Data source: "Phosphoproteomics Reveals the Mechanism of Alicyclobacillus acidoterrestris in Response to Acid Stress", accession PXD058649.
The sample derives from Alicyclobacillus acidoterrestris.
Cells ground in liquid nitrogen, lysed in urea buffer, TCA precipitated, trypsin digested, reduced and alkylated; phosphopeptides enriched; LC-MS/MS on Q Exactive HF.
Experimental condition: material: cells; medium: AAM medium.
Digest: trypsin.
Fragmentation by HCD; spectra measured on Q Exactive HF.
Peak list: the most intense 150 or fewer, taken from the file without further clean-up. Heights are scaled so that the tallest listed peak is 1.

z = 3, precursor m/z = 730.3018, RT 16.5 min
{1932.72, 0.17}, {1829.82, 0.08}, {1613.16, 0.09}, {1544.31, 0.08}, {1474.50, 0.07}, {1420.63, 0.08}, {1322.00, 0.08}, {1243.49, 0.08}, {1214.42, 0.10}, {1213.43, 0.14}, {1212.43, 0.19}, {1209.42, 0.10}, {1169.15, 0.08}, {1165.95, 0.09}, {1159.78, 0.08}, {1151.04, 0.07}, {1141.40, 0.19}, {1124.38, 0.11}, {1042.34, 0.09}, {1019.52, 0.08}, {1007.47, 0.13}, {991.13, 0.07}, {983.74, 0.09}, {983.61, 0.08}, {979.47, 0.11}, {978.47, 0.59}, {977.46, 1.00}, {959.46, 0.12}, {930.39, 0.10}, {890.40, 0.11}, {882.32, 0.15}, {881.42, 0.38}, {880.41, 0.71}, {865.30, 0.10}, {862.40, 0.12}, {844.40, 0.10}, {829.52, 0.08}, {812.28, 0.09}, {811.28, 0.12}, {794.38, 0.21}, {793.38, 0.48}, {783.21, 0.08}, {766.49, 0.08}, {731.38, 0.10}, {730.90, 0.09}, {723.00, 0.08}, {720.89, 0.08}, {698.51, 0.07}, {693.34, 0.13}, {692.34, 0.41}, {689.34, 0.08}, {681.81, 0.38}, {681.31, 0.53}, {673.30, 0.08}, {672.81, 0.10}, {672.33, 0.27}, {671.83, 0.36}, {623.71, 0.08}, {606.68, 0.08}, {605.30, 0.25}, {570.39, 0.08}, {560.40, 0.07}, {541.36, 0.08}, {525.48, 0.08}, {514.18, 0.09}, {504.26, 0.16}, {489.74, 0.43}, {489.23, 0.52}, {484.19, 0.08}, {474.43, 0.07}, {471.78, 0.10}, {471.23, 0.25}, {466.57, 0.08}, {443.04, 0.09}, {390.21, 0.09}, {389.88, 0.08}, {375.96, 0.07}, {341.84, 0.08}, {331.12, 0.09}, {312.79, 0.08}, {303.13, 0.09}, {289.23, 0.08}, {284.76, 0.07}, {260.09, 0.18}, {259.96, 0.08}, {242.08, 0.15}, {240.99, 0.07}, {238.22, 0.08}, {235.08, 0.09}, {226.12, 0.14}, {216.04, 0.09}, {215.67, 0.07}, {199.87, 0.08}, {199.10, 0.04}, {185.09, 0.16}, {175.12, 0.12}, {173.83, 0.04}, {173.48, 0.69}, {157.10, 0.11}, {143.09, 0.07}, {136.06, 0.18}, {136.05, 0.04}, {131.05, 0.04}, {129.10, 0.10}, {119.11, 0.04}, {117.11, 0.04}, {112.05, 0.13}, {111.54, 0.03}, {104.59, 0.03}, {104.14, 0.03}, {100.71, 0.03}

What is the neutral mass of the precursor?
From (m/z − 1.00728) × 3 we get 2187.884 Da.

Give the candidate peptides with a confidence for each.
{"GSDAPQGGGY[Phospho]GGGAPSTSTNTNR": "secure"}

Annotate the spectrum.
175.12 [y1], 216.04 [Imm-Y(ph)], 226.12 [internal GAP], 242.08 [b3-18], 260.09 [b3], 303.13 [a4], 331.12 [b4], 390.21 [y3], 489.23 [y9^2+], 489.74 [y9^2+ isotope], 504.26 [y4], 605.30 [y5], 692.34 [y6], 693.34 [y6 isotope], 793.38 [y7], 794.38 [y7 isotope], 862.40 [y8-18], 880.41 [y8], 881.42 [y8 isotope], 959.46 [y9-18], 977.46 [y9], 978.47 [y9 isotope], 979.47 [y9 2nd isotope], 1141.40 [b13], 1212.43 [b14], 1213.43 [b14 isotope]

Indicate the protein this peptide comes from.
Single-stranded DNA-binding protein (ssb, T0D9D7), residues 106 to 128.

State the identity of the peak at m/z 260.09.
The signal at m/z 260.09 is annotated b3: the first 3 residues (GSD), charge 1+.

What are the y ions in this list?
y1, y3, y4, y5, y6, y7, y8 and y9.

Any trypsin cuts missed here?
Zero.